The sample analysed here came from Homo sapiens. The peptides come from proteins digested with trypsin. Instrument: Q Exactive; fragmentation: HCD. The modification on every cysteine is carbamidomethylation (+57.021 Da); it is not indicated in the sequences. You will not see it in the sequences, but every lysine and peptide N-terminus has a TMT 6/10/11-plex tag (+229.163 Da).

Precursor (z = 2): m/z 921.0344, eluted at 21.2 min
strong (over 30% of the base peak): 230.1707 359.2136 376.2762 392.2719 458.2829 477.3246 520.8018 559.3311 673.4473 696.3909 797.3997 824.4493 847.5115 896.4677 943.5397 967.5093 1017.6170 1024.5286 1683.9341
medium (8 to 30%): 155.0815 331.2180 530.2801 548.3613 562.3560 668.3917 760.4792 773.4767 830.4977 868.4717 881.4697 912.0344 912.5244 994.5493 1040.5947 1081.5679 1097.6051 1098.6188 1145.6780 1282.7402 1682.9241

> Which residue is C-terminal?
Lysine [K].

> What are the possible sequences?
EVTHQGLSSPVTK
Match probability: 99%

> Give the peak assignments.
  230.1707 cleaved tag
  331.2180 a_1
  359.2136 b_1
  376.2762 y_1
  458.2829 b_2
  477.3246 y_2
  559.3311 b_3
  668.3917 a_4
  673.4473 y_4
  696.3909 b_4
  760.4792 y_5
  824.4493 b_5
  847.5115 y_6
  881.4697 b_6
  912.0344 precursor-H2O++
  912.5244 precursor-NH3++
  994.5493 b_7
  1017.6170 y_8
  1145.6780 y_9
  1282.7402 y_10

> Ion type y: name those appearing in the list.
y1, y2, y4, y5, y6, y8, y9 and y10.

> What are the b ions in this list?
b1, b2, b3, b4, b5, b6 and b7.

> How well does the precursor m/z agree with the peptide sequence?
m/z (calc) = 921.0303; error = +4.5 ppm.

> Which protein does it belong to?
Immunoglobulin kappa constant (IGKC, P01834), residues 88 to 100; the same sequence is also encoded elsewhere (other genes: 1).